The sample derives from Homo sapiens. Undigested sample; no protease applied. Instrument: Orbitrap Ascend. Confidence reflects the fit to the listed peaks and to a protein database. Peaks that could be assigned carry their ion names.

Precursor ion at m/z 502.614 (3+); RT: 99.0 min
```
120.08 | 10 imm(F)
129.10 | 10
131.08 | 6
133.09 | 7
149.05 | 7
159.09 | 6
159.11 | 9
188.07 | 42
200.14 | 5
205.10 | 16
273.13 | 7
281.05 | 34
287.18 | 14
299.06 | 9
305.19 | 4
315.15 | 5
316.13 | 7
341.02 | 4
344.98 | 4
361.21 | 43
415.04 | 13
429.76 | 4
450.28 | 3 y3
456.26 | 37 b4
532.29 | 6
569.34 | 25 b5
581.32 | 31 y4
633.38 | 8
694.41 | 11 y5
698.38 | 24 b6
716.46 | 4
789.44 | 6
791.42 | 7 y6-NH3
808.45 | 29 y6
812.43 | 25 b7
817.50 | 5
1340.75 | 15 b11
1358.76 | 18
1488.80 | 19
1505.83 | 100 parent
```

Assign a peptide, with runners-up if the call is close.
RALDLENIMRKF (0.99)